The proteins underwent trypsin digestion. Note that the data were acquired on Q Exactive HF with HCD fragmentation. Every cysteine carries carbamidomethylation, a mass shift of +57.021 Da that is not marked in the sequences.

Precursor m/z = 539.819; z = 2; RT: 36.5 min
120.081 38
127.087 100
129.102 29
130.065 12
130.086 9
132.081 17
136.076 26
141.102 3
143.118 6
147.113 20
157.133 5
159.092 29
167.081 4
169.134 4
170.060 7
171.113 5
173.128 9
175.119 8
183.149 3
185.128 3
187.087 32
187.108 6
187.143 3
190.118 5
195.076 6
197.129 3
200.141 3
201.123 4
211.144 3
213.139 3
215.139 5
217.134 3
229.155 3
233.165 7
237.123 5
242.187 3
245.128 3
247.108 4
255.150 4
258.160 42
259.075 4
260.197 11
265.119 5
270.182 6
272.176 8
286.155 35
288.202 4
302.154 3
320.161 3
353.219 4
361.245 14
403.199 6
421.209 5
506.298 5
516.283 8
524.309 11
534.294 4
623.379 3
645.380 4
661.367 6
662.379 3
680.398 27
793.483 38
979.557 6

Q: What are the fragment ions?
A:
y1 147.113
y2 260.197
y3 361.245
y4 524.309
y5 623.379
y6 680.398
y7 793.483
y8 979.557
b2 286.155
y1-H2O 129.102
y1-NH3 130.086
y2-H2O 242.187
y4-H2O 506.298
a2 258.160
LGV internal 270.182
GVY internal 320.161
GVYT internal 421.209
Imm-Y 136.076
Imm-W 159.092

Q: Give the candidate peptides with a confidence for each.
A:
1. VWLGVYTLK	0.99

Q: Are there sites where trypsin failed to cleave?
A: None present.

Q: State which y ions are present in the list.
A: y1, y2, y3, y4, y5, y6, y7 and y8.

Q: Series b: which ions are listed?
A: b2.